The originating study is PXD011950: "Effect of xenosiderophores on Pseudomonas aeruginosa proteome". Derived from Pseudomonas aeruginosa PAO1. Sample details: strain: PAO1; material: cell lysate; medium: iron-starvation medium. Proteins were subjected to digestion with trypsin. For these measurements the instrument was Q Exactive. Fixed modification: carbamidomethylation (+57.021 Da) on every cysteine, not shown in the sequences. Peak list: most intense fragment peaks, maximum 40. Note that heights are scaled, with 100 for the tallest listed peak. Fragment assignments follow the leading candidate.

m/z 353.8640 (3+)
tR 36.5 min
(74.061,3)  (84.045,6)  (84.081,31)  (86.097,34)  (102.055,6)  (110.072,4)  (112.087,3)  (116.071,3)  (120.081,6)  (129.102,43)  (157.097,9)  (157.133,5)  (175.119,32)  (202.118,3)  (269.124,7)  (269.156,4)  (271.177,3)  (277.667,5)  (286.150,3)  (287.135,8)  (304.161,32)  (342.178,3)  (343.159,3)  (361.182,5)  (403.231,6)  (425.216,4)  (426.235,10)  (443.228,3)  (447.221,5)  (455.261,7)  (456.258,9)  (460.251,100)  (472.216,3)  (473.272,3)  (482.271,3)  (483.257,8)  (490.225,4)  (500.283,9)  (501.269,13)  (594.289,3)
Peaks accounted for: 460.251 -> y(4); 129.102 -> internal GV-CO; 86.097 -> imm. L/I; 304.161 -> y(2); 175.119 -> y(1); 84.081 -> imm. K-NH3; 501.269 -> b(5); 426.235 -> b(4)-H2O; 157.097 -> internal GV; 483.257 -> b(5)-H2O; 287.135 -> y(2)-NH3; 102.055 -> imm. E; 403.231 -> y(3); 84.045 -> imm. E-H2O; 473.272 -> a(5); 112.087 -> imm. R-NH3; 443.228 -> y(4)-NH3; 286.150 -> y(2)-H2O; 202.118 -> y(3)++
Top candidate: KISN(deam)GVGVER
P(correct): 90%
Formula: C44H78N14O16 | Mass error: -1.7 ppm | Share of listed intensity explained: 79% | Bonds covered: 5 of 9 | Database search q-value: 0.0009 | Protein match: Large ribosomal subunit protein bL19 (rplS, Q9HXQ2) | Residues: 64-73 | Species: Pseudomonas aeruginosa | Measured neutral mass: 1058.570 Da | Order not shown by the fragments: K1-G5